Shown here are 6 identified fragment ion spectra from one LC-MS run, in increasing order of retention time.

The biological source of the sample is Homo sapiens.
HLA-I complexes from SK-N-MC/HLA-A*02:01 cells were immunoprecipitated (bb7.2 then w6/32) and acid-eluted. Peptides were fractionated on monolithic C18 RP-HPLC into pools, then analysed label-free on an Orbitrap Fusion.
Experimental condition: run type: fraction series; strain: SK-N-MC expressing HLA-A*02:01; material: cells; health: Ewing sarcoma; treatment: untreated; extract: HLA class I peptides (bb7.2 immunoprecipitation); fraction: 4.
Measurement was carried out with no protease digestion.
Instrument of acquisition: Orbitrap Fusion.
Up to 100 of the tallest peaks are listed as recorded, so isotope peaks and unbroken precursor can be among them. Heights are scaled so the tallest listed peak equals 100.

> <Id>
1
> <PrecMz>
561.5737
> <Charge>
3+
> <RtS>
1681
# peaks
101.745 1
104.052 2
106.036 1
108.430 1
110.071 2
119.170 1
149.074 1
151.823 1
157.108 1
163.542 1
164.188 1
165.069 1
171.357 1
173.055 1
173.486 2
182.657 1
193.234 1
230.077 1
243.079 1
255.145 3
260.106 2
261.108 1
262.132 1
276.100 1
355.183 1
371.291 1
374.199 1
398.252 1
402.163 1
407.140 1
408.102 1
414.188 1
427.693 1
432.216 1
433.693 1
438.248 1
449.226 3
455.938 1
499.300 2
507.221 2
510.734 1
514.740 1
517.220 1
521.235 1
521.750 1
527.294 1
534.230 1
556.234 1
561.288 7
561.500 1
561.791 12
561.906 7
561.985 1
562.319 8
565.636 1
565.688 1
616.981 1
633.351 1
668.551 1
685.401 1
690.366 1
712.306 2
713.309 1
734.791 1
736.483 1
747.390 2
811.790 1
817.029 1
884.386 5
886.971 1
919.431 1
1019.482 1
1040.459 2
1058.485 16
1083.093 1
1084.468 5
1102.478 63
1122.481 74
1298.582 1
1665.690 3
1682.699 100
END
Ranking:
1. MQM(+15.99)QGGDGDGGALGHHV 0.85
2. M(+15.99)QMQGGDGDGGALGHHV 0.05
Monoisotopic mass: 1681.6937 Da | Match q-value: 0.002
Interpreted peaks for the first candidate: 1682.699 (prec); 449.226 (y4); 255.145 (y2); 712.306 (y15++); 260.106 (b2); 110.071 (imm(H)); 747.390 (y8); 104.052 (imm(M)); 690.366 (y7); 633.351 (y6); 919.431 (y10); 407.140 (b3); 374.199 (y8++); 243.079 (b2-NH3); 261.108 (b2 isotope)

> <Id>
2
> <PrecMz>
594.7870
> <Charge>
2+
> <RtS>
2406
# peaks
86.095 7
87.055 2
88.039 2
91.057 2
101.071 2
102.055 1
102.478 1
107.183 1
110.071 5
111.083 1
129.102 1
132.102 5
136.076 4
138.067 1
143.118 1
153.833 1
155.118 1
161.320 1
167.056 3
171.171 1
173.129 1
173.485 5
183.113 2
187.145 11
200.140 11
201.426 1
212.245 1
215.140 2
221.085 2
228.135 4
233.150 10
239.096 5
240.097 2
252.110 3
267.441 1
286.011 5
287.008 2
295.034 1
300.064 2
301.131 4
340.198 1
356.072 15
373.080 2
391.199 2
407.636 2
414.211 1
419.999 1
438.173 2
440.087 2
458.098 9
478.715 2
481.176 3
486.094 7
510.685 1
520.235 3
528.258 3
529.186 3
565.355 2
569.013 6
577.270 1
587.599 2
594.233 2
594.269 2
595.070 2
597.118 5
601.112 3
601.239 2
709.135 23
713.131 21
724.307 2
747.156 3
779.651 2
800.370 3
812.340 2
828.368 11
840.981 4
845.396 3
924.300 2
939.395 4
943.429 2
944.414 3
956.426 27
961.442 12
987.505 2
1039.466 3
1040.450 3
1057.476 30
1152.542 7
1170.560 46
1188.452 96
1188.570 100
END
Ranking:
1. NLYHNGEQTL 0.99
Monoisotopic mass: 1187.5571 Da | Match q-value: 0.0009
Interpreted peaks: 1188.570 (prec); 1057.476 (b9); 956.426 (b8); 961.442 (y8); 828.368 (b7); 200.140 (a2); 233.150 (y2); 86.095 (imm(L/I)); 110.071 (imm(H)); 132.102 (y1); 136.076 (imm(Y)); 228.135 (b2); 939.395 (b8-NH3); 1040.450 (b9-NH3); 1039.466 (b9-H2O); 800.370 (a7); 520.235 (b9-H2O++); 528.258 (b4); 944.414 (y8-NH3); 943.429 (y8-H2O); 478.715 (b8++); 101.071 (imm(Q)); 391.199 (b3); 215.140 (y2-H2O); 438.173 (internal HNGE); 87.055 (a1); 102.055 (imm(E))

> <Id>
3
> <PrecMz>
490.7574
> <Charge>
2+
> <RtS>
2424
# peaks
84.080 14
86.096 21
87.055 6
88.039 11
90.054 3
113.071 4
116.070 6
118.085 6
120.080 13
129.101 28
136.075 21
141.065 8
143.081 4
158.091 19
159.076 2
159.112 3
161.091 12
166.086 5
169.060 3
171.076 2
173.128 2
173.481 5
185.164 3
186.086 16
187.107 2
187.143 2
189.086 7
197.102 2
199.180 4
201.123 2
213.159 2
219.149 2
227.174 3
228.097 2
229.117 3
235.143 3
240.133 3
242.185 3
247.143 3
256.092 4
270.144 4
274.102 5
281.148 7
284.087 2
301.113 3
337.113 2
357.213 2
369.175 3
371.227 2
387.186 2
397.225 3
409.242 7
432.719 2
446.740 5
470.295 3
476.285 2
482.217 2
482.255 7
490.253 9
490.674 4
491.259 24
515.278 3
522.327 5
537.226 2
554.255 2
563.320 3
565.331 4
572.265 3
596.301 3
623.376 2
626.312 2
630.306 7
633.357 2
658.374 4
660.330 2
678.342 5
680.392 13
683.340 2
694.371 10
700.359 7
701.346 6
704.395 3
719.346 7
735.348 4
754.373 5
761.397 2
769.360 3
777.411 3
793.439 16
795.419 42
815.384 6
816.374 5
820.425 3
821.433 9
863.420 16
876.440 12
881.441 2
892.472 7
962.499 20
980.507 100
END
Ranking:
1. NADGTIKYV 0.99
Monoisotopic mass: 979.4975 Da | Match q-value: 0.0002
Interpreted peaks: 980.507 (prec); 795.419 (y7); 136.075 (imm(Y)); 86.096 (imm(L/I)); 158.091 (a2); 863.420 (b8); 186.086 (b2); 84.080 (imm(K-NH3)); 680.392 (y6); 88.039 (imm(D)); 409.242 (y3); 281.148 (y2); 700.359 (b7); 87.055 (a1); 118.085 (y1); 522.327 (y4); 274.102 (internal DGT); 256.092 (internal DGT-H2O); 301.113 (b3); 169.060 (b2-NH3); 777.411 (y7-H2O); 572.265 (b6); 284.087 (b3-NH3); 623.376 (y5); 554.255 (b6-H2O); 387.186 (internal DGTI)

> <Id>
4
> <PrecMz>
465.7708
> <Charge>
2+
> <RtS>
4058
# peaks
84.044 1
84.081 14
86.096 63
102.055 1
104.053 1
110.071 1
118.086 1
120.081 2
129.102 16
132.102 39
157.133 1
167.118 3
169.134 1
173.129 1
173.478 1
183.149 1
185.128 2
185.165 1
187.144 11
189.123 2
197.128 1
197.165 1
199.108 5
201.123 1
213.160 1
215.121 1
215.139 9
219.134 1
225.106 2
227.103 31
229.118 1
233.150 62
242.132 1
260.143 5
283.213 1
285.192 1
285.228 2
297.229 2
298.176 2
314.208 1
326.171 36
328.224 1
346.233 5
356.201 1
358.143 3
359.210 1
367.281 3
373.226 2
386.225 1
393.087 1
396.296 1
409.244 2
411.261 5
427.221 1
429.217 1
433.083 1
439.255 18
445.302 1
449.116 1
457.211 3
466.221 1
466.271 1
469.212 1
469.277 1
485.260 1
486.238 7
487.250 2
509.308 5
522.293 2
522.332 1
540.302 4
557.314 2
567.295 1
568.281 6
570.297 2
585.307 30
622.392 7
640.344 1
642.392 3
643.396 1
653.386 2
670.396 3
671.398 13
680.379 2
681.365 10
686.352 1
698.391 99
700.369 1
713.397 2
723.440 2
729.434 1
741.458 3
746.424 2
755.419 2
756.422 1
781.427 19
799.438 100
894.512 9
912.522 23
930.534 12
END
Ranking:
1. KMPEVITI 0.99
Monoisotopic mass: 929.5256 Da | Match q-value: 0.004
Interpreted peaks: 799.438 (b7); 698.391 (b6); 86.096 (imm(L/I)); 233.150 (y2); 132.102 (y1); 326.171 (internal PEV); 227.103 (internal PE); 585.307 (b5); 781.427 (b7-H2O); 439.255 (internal PEVI); 84.081 (imm(K-NH3)); 671.398 (y6); 930.534 (prec); 681.365 (b6-NH3); 215.139 (y2-H2O); 486.238 (b4); 568.281 (b5-NH3); 199.108 (internal PE-CO); 260.143 (b2); 346.233 (y3); 540.302 (internal PEVIT); 670.396 (a6); 457.211 (internal MPEV); 358.143 (internal MPE); 680.379 (b6-H2O); 557.314 (a5); 653.386 (y6-H2O); 185.165 (internal VI-CO); 213.160 (internal VI); 104.053 (imm(M)); 229.118 (internal EV); 328.224 (y3-H2O); 84.044 (imm(E-H2O)); 201.123 (internal EV-CO); 314.208 (internal VIT); 567.295 (b5-H2O); 102.055 (imm(E)); 445.302 (y4); 469.212 (b4-NH3); 242.132 (b2-H2O)

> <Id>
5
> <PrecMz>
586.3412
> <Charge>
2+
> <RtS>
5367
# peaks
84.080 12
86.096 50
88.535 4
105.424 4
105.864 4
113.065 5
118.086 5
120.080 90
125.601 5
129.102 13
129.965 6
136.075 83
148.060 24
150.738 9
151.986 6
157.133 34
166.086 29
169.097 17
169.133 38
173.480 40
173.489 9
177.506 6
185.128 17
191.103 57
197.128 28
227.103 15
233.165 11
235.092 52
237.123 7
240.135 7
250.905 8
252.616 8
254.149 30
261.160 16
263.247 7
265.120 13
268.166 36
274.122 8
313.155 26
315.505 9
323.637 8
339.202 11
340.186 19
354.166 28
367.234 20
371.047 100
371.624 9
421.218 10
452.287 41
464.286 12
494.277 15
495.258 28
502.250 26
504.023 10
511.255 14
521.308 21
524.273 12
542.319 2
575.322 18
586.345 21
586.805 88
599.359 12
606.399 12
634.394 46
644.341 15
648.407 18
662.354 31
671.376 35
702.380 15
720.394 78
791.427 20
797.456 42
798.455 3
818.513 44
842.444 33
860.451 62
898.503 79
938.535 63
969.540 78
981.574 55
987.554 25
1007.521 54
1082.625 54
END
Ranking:
1. ALPVAPVGLYTA 0.99
Monoisotopic mass: 1170.6649 Da | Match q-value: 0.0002
Interpreted peaks: 136.075 (imm(Y)); 969.540 (y10-H2O); 720.394 (y7); 191.103 (y2); 981.574 (b10); 1082.625 (b11); 86.096 (imm(L/I)); 818.513 (b9); 452.287 (b5); 268.166 (internal PVA); 157.133 (a2); 254.149 (internal PVG); 354.166 (y3); 987.554 (y10); 521.308 (internal PVAPVG); 367.234 (internal VAPV); 791.427 (y8); 648.407 (b7); 185.128 (b2); 702.380 (y7-H2O); 464.286 (internal PVAPV); 524.273 (y5)

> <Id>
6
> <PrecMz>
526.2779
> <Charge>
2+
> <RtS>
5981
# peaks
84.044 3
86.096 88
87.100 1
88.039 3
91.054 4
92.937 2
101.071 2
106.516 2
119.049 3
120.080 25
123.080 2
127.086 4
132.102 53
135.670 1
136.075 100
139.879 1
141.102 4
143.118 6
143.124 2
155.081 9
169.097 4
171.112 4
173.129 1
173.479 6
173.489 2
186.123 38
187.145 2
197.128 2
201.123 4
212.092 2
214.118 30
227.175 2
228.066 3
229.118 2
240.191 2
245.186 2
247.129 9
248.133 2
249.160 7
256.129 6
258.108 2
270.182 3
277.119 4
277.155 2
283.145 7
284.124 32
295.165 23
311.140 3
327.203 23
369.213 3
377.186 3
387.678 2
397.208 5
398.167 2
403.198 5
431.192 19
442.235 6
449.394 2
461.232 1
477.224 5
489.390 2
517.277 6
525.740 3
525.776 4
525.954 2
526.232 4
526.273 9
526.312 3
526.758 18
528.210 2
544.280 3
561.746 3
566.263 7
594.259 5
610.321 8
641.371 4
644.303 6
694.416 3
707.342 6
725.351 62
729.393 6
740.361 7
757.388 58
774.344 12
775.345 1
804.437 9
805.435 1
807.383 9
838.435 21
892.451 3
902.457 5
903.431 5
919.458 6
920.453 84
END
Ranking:
1. NVLPGEFYI 0.99
Monoisotopic mass: 1050.5386 Da | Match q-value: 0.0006
Interpreted peaks: 136.075 (imm(Y)); 86.096 (imm(L/I)); 920.453 (b8); 725.351 (y6); 757.388 (b7); 132.102 (y1); 186.123 (a2); 284.124 (internal PGE); 214.118 (b2); 120.080 (imm(F)); 295.165 (y2); 327.203 (b3); 838.435 (y7); 431.192 (internal PGEF); 155.081 (internal PG); 610.321 (b6); 283.145 (internal FY-CO); 740.361 (b7-NH3); 707.342 (y6-H2O); 442.235 (y3); 729.393 (a7); 517.277 (prec-H2O++); 397.208 (internal LPGE); 594.259 (internal PGEFY); 903.431 (b8-NH3); 127.086 (internal PG-CO); 277.119 (internal EF); 892.451 (a8); 84.044 (imm(E-H2O)); 311.140 (internal FY); 277.155 (y2-H2O); 87.100 (imm(L/I) isotope)